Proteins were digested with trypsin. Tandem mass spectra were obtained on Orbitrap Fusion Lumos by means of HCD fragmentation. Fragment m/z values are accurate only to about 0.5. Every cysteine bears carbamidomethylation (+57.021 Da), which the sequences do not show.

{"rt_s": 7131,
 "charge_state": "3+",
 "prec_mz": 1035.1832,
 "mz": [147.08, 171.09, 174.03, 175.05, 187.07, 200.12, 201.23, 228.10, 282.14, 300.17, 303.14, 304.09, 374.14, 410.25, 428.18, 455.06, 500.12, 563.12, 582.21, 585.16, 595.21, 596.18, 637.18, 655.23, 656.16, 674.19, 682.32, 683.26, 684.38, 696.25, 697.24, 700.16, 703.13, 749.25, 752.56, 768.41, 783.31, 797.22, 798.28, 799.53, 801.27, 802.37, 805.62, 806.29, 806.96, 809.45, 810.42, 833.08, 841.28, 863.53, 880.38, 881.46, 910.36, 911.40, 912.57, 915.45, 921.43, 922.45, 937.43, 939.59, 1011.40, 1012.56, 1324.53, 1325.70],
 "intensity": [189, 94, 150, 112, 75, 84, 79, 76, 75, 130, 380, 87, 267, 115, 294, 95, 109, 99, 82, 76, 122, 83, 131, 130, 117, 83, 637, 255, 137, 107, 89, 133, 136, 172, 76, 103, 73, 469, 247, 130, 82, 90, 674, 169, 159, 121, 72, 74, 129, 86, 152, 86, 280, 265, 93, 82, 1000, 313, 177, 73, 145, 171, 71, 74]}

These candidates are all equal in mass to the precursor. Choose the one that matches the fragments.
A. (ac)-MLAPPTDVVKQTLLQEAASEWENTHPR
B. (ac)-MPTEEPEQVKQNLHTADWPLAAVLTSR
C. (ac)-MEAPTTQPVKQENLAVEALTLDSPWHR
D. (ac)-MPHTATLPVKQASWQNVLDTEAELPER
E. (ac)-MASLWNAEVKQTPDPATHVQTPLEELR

(C)
The b and y ions that match come to 5 for A, 3 for B, 15 for C, 5 for D and 4 for E.

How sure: 99%
Matched peaks: b14++ (805.62); y5+ (682.32); y6+ (797.22); b2+ (303.14); y7+ (910.36); b3+ (374.14); y5+ isotope (683.26); y6+ isotope (798.28); b13++ (749.25); b8-H2O+ (880.38); b1+ (174.03); y8+ (1011.40); y18+++ (703.13); b6-H2O+ (655.23); b15++ (841.28); y4+ (595.21); b10++ or y9++ (563.12); b8-H2O+ isotope (881.46); b7+ (801.27); y11+ isotope (1325.70); b7-H2O+ (783.31); y11+ (1324.53)